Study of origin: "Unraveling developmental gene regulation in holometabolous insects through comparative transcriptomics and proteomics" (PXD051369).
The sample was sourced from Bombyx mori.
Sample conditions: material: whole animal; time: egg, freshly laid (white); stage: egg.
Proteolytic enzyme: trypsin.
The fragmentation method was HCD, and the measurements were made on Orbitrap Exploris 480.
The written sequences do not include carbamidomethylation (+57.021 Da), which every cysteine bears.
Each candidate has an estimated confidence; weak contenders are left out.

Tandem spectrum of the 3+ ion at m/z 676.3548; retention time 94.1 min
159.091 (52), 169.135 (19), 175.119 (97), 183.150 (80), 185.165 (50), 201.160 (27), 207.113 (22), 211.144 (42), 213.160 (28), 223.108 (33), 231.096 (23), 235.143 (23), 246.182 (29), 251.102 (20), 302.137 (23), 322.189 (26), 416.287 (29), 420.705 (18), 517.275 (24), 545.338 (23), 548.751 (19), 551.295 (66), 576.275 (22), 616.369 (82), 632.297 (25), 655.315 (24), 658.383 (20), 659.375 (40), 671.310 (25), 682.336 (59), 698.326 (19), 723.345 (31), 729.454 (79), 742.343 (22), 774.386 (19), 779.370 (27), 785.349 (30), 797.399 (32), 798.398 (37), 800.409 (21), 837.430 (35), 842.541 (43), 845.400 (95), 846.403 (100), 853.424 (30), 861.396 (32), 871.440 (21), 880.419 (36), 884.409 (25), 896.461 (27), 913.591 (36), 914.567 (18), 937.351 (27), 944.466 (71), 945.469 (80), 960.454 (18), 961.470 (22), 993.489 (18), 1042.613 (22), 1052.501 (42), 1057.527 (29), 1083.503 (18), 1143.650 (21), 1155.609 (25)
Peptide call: NPSKDENVTEALLAEGLVK
Conf.: strong, 90%
Competing matches: -
PTMs: none | Calculated mass: 2026.0582 Da | Precursor mass error: -7.7 ppm | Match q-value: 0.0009 | Source protein: Staphylococcal nuclease domain-containing protein 1 (Tudor-SN, D9N4J4) | Taxon: Bombyx mori | Measured neutral mass: 2026.043 Da
Annotation: 616.369 is y6 | 729.454 is y7 | 842.541 is y8 | 797.399 is b15-H2O++ | 785.349 is b7 | 246.182 is y2 | 416.287 is y4 | 884.409 is b8 | 671.310 is b6 | 302.137 is internal-TEA | 545.338 is y5 | 1042.613 is y10 | 1143.650 is y11 | 548.751 is b10-H2O++